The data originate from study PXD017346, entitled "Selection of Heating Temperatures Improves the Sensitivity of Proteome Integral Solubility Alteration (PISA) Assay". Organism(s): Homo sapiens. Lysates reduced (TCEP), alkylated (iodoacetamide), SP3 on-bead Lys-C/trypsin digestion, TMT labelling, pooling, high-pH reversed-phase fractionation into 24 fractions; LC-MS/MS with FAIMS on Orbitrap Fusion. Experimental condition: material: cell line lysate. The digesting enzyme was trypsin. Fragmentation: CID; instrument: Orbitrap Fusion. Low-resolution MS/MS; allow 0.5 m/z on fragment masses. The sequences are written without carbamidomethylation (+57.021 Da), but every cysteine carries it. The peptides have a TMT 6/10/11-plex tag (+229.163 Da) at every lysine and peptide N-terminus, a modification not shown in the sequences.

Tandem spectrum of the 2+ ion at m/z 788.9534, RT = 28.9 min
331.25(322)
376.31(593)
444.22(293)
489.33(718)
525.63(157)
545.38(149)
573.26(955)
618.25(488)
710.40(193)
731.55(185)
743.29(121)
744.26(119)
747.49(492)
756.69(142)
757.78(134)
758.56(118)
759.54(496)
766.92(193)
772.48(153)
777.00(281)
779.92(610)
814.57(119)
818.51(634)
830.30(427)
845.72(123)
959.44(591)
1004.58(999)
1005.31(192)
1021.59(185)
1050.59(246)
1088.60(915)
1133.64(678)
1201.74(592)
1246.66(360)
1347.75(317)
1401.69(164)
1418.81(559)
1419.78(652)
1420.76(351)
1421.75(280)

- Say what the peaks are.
  331.25 is b1; 376.31 is y1; 444.22 is b2; 489.33 is y2; 545.38 is a3; 573.26 is b3; 618.25 is y3; 731.55 is a4; 747.49 is y4; 759.54 is b4; 779.92 is parent-H2O²⁺; 818.51 is y5; 830.30 is b5; 959.44 is b6; 1004.58 is y6; 1088.60 is b7; 1133.64 is y7; 1201.74 is b8; 1246.66 is y8

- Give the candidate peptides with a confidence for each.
  TIEWAEEIK, 99%

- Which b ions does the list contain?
  b1, b2, b3, b4, b5, b6, b7 and b8.

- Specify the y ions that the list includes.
  y1, y2, y3, y4, y5, y6, y7 and y8.

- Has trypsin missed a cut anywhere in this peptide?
  It has none.